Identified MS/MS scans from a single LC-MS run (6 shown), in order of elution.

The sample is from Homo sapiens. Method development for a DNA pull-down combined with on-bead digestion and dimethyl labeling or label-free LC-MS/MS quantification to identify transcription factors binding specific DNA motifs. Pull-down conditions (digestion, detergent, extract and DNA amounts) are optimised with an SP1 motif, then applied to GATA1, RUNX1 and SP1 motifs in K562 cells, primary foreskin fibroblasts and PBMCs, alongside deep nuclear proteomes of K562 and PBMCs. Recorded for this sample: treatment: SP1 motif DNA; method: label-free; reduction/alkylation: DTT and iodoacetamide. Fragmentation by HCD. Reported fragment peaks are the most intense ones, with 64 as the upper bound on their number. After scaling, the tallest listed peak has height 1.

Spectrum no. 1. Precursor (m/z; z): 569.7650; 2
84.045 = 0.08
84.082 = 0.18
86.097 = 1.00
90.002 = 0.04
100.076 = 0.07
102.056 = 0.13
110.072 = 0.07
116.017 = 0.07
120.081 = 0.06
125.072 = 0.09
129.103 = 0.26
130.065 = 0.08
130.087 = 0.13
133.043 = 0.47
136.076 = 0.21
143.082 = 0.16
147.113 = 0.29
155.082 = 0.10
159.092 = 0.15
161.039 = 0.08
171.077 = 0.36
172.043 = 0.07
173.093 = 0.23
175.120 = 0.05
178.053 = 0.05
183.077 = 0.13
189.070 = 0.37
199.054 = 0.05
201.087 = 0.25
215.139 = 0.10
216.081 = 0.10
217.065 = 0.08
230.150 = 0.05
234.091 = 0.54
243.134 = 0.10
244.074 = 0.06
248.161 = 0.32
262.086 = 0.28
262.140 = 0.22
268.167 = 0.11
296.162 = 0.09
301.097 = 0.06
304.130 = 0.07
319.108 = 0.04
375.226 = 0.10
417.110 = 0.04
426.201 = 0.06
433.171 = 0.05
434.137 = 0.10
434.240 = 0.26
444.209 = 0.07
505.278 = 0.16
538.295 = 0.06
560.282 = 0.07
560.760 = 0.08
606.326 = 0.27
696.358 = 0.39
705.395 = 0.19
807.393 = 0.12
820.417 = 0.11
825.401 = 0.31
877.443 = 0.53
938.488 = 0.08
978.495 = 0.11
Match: C[+57.0215]TGDVTAWTK
Match probability: 0.99
PTMs: carbamidomethylation on C1 | Chemical formula: C48H75N13O17S | Order taken from the database: none
Fragment matches: 234.091 a2 | 877.443 y8 | 133.043 a1 | 248.161 y2 | 147.113 y1 | 262.086 b2 | 606.326 y5 | 129.103 y1-H2O | 434.240 y3 | 705.395 y6 | 84.082 immonium K-NH3 | 505.278 y4 | 159.092 immonium W | 130.087 y1-NH3 | 978.495 y9 | 820.417 y7 | 434.137 b4 | 560.760 parent-H2O++ | 301.097 b3-H2O | 244.074 b2-H2O | 230.150 y2-H2O | 319.108 b3

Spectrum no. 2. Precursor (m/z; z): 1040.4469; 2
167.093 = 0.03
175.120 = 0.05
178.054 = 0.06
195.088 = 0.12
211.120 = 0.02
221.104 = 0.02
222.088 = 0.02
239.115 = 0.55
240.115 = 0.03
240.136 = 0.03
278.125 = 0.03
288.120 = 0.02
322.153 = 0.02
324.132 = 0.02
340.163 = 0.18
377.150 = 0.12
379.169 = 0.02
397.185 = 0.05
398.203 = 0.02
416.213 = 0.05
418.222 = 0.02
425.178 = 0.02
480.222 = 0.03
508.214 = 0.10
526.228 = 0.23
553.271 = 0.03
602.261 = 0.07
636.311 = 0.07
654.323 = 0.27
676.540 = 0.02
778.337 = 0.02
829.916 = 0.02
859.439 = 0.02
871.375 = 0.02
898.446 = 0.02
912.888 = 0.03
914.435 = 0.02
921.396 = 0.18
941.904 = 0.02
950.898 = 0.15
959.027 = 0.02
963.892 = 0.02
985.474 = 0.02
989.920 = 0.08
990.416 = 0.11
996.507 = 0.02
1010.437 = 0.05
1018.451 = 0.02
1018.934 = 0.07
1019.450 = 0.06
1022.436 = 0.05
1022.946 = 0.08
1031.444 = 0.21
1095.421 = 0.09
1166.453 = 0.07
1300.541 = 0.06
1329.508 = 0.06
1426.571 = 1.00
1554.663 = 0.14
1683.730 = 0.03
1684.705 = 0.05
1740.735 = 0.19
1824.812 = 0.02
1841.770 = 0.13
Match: THTGEKPYAC[+57.0215]HEC[+57.0215]GKAFS
Match probability: 0.90
PTMs: carbamidomethylation on C10 and carbamidomethylation on C13 | Chemical formula: C88H130N26O29S2 | Order taken from the database: P7-Y8, C10-S18
Fragment matches: 1426.571 y12 | 239.115 b2 | 654.323 b6 | 526.228 b5 | 1031.444 parent-H2O++ | 1740.735 y15 | 340.163 b3 | 921.396 y16++ | 1554.663 y13 | 1841.770 y16 | 990.416 y17++ iso1 | 508.214 b5-H2O | 1095.421 y9 | 989.920 y17++ | 636.311 b6-H2O | 1166.453 y10 | 397.185 b4 | 416.213 TGEK internal | 912.888 y16-NH3++ | 1683.730 y14 | 985.474 b9 | 425.178 HTGE internal | 379.169 b4-H2O | 288.120 TGE internal | 322.153 b3-H2O | 221.104 b2-H2O | 211.120 a2 | 914.435 b8

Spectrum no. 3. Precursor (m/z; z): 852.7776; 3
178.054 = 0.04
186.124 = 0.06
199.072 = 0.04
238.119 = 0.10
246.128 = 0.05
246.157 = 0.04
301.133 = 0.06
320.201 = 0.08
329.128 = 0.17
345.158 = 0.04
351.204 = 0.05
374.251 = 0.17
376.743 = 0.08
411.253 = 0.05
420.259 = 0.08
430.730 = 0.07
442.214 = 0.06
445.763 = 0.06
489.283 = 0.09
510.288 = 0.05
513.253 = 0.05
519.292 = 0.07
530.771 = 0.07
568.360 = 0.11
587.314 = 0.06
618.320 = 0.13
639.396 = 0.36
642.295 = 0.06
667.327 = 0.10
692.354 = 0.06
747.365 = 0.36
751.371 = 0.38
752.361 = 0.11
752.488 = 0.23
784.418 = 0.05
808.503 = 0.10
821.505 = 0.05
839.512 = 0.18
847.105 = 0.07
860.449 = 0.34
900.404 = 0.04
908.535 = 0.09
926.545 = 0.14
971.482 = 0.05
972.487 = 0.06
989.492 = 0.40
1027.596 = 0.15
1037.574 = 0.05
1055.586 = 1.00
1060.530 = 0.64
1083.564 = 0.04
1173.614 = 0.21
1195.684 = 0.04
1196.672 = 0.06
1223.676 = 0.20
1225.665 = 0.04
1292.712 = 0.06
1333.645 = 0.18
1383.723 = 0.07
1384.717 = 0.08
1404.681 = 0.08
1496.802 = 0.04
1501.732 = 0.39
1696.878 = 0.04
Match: RIIANALSSEPAC[+57.0215]LAEIEEDKAR
Match probability: 0.99
PTMs: carbamidomethylation on C13 | Chemical formula: C107H182N32O38S | Order taken from the database: R1-N5, A22-R23
Fragment matches: 1055.586 b10 | 1060.530 y9 | 989.492 y8 | 1501.732 y13 | 751.371 y13++ | 747.365 y6 | 639.396 b6 | 860.449 y7 | 752.488 b7 | 1173.614 y10 | 1223.676 b12 | 1333.645 y11 | 839.512 b8 | 329.128 PAC[+57.0215] internal | 374.251 y3 | 1027.596 a10 | 926.545 b9 | 618.320 y5 | 568.360 b5 | 667.327 y11++ | 908.535 b9-H2O | 489.283 y4 | 420.259 b8++ | 1404.681 y12 | 320.201 b6++ | 376.743 b7++ | 519.292 b10-H2O++ | 847.105 parent-NH3+++ | 430.730 y7++ | 530.771 y9++ | 587.314 y10++ | 442.214 PAC[+57.0215]L internal | 642.295 PAC[+57.0215]LAE internal | 972.487 y8-H2O iso1 | 692.354 b13++ | 513.253 PAC[+57.0215]LA internal | 971.482 y8-H2O | 821.505 b8-H2O | 784.418 b15++ | 411.253 b8-H2O++ | 1037.574 b10-H2O | 1195.684 a12 | 1696.878 b16 | 246.157 y2 | 1496.802 b14 | 345.158 AC[+57.0215]L internal

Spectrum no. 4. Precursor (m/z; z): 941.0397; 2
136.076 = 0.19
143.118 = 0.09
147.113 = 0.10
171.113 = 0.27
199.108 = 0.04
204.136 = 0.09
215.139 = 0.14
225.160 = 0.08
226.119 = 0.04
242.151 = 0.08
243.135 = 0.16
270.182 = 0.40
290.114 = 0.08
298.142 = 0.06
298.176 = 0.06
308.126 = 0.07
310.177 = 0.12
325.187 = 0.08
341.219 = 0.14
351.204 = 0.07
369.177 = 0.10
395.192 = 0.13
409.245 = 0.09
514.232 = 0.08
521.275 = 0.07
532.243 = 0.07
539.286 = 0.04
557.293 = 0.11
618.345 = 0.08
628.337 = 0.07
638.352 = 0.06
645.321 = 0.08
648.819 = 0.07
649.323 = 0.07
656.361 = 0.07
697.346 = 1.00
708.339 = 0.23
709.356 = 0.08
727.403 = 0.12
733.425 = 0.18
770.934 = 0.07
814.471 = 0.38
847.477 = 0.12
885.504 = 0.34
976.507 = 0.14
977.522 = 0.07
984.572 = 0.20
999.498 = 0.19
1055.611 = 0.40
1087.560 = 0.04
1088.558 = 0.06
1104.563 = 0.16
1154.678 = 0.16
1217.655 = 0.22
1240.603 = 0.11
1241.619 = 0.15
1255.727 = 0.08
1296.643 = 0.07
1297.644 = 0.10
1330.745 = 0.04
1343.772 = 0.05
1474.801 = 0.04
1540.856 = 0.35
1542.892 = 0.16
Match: AVVAPTSTVAVAPVASALEK
Match probability: 0.99
PTMs: none | Chemical formula: C84H145N21O27 | Order taken from the database: A1-V2, P5-S7, P13-V14, A15-E19
Fragment matches: 270.182 b3 | 1055.611 y11 | 814.471 y8 | 1540.856 y16 | 885.504 y9 | 171.113 b2 | 984.572 y10 | 1154.678 y12 | 341.219 b4 | 847.477 y18-NH3++ | 727.403 b8 | 557.293 PTSTVA internal | 147.113 y1 | 143.118 a2 | 1255.727 y13 | 618.345 y6 | 242.151 AVA internal | 770.934 y16++

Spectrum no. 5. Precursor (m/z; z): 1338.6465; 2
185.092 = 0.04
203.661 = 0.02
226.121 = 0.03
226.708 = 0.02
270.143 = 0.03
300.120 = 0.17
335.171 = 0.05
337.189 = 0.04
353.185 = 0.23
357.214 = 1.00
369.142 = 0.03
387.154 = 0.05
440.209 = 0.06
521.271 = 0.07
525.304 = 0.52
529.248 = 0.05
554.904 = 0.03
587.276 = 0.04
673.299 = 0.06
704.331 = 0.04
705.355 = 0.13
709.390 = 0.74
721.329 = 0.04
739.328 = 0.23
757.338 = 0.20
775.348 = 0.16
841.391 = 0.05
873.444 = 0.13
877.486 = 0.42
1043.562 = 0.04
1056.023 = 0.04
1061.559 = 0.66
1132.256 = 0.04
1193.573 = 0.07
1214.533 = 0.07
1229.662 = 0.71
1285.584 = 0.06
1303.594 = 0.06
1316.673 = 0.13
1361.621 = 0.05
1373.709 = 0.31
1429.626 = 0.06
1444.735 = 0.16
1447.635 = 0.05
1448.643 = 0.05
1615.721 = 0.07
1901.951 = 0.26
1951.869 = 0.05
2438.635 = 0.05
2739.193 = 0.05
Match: STSPSDSLPC[+57.0215]SLAGSPAPSPAPSPAPAGL
Match probability: 0.90
PTMs: carbamidomethylation on C10 | Chemical formula: C114H182N30O42S | Order taken from the database: S1-L8, P9-L12, P16-A17, P18-S19, P20-A21, P22-S23, P24-A25, P26-L29
Fragment matches: 357.214 y4 | 709.390 y8 | 1229.662 y14 | 1061.559 y12 | 525.304 y6 | 877.486 y10 | 1373.709 y16 | 1901.951 y21 | 353.185 SPAP internal | 757.338 b8-H2O | 300.120 PSD internal | 1444.735 y17 | 775.348 b8 | 1316.673 y15 | 1214.533 b12-H2O | 1615.721 b17 | 521.271 PAPSPA internal | 1303.594 b13 | 1285.584 b13-H2O | 1429.626 b15-H2O | 1448.643 b15 iso1 | 529.248 PC[+57.0215]SLA internal | 387.154 SPSD internal | 1447.635 b15 | 1043.562 y12-H2O | 185.092 SP internal | 337.189 PAPA internal | 226.121 PAG internal

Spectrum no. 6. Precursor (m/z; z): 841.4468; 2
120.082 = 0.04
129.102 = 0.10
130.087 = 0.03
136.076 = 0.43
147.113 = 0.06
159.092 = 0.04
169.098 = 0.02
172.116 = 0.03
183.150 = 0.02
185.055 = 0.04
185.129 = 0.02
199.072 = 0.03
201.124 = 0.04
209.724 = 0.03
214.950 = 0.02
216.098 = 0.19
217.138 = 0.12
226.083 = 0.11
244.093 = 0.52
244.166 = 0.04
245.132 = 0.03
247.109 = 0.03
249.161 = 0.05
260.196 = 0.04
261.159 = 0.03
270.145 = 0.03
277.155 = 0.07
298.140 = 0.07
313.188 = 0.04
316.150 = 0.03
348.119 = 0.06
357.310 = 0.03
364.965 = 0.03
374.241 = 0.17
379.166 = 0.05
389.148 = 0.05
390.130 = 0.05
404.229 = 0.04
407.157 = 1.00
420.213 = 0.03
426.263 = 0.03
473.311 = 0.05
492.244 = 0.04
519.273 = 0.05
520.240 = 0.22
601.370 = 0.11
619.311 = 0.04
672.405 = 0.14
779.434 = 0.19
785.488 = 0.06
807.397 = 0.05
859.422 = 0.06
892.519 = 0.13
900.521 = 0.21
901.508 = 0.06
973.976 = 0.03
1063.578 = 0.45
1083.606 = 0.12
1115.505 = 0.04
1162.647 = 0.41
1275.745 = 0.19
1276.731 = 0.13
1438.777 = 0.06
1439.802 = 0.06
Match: NEYIVYDIAQVNLK
Match probability: 0.99
PTMs: none | Chemical formula: C77H120N18O24 | Order taken from the database: N1-E2
Fragment matches: 407.157 b3 | 244.093 b2 | 1063.578 y9 | 136.076 immonium Y | 1162.647 y10 | 520.240 b4 | 900.521 y8 | 1275.745 y11 | 216.098 a2 | 374.241 y3 | 672.405 y6 | 226.083 b2-H2O | 601.370 y5 | 129.102 y1-H2O | 277.155 YI internal | 147.113 y1 | 785.488 y7 | 473.311 y4 | 390.130 b3-NH3 | 379.166 a3 | 249.161 YI-CO internal | 389.148 b3-H2O | 619.311 b5 | 492.244 a4 | 260.196 y2 | 313.188 IAQ internal | 130.087 y1-NH3 | 185.129 IA internal